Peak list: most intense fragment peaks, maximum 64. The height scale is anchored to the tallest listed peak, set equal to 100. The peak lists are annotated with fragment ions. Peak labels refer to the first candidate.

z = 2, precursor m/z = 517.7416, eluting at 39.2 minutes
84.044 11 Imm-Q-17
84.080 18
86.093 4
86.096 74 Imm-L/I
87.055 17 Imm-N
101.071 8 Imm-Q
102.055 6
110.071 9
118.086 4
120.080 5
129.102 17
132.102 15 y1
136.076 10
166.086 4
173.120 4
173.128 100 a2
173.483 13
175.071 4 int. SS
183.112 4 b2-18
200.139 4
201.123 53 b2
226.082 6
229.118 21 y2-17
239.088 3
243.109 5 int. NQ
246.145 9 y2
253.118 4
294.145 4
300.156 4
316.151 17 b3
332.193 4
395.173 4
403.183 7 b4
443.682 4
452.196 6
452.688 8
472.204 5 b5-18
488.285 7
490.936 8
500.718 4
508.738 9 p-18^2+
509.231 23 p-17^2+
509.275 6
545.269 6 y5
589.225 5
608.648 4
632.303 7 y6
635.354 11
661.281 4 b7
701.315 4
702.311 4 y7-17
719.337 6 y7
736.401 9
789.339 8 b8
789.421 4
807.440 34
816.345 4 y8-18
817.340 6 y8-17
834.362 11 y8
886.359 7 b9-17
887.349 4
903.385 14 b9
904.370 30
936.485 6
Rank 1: SLDSSGNQNL - 0.99
Modifications: none; Elemental formula: C40H67N13O19; Monoisotopic mass: 1033.4676 Da; Error: +1.0 ppm; Bonds covered: 7 of 9; Neutral mass: 1033.469 Da; Order not fixed by the main ion series: S1-L2, G6-N7

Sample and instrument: In terms of species, the sample is from Homo sapiens. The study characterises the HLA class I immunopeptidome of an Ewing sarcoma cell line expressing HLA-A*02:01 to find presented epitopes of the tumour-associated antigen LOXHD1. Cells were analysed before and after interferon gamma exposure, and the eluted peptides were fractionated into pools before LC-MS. No enzymatic digestion preceded the measurement of these peptides. The instrument in this experiment was Orbitrap Fusion; ions were fragmented by HCD.